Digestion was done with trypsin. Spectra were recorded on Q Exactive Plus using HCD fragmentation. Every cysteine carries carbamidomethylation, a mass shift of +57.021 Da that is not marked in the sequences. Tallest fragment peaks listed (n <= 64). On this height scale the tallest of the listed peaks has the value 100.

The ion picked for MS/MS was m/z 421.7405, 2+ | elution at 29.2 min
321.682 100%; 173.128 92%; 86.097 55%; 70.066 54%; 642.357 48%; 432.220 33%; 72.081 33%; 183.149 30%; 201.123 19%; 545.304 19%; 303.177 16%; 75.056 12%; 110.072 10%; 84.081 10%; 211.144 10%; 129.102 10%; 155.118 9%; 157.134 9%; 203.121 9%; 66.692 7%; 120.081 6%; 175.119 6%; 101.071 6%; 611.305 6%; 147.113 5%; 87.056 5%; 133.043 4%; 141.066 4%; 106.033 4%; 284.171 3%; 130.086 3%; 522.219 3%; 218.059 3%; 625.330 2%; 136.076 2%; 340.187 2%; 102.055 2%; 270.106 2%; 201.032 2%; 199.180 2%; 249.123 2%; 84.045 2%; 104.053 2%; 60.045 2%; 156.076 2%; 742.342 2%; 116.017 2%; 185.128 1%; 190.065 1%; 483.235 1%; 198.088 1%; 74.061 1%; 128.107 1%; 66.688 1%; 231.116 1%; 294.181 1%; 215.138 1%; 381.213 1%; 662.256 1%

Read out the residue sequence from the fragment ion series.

Taking the precursor at m/z 421.7405 with its charge of 2+, we get a neutral mass of 841.466 Da.

y series, C-terminal residue first, counted from water plus a proton (19.018):
y1 175.119: +156.101 = R
y2 303.177: +128.058 = Q
y3 432.220: +129.043 = E
y4 545.304: +113.084 = L/I
y5 642.357: +97.053 = P
Whole peptide (MH+) minus the last y ion: 200.12 = a gap, perhaps L/I + S, or T + V

So far the sequence reads [200.12 Da]PLEQR, with masses in place of the unread parts. L is written for L/I.

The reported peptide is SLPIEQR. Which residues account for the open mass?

Gap 200.12 -> SL (200.116)
Total: 841.466 Da calculated, 841.466 Da from the precursor.

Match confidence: confident
Peak annotations: a1 (60.045), imm. P (70.066), imm. E-H2O (84.045), imm. L/I (86.097), imm. Q (101.071), imm. E (102.055), a2 (173.128), y1 (175.119), LP-CO internal (183.149), b2 (201.123), LP internal (211.144), y2 (303.177), y5 2+ (321.682), PIE internal (340.187), y3 (432.220), y4 (545.304), y5-NH3 (625.330), y5 (642.357)